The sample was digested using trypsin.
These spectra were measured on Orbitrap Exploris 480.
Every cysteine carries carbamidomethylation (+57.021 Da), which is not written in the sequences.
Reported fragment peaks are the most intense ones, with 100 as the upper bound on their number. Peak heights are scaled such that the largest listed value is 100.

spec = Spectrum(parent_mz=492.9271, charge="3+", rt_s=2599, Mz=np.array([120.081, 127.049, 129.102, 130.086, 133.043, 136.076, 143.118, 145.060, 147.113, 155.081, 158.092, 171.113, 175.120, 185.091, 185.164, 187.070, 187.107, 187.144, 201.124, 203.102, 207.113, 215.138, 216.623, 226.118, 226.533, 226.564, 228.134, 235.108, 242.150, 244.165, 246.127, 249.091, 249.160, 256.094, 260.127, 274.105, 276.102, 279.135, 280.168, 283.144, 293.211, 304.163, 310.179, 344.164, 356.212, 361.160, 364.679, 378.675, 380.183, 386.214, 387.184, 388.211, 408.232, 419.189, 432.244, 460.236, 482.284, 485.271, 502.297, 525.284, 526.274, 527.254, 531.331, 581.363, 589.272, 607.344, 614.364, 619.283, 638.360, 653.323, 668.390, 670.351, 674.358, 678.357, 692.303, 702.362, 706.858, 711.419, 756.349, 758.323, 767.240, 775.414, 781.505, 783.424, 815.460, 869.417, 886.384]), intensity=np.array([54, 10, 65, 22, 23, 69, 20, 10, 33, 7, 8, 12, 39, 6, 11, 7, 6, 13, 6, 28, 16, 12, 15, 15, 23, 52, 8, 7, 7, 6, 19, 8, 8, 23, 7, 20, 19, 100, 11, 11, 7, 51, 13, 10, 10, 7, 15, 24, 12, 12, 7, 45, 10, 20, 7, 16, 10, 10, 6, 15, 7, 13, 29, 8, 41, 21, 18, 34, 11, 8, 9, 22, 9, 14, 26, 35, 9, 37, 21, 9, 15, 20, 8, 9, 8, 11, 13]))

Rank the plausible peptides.
RGM[Oxidation]VELPM[Oxidation]GVTVR
Conf.: 0.99

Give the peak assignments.
y1-NH3 (158.092), y1 (175.120), y7-CH4SO++ (356.212), b3 (361.160), y7++ (388.211), b4 (460.236), y5 (531.331), b5 (589.272), y6-CH4SO (614.364), b6-CH4SO (638.360), y6 (678.357), b6 (702.362), y7-CH4SO (711.419), y7 (775.414)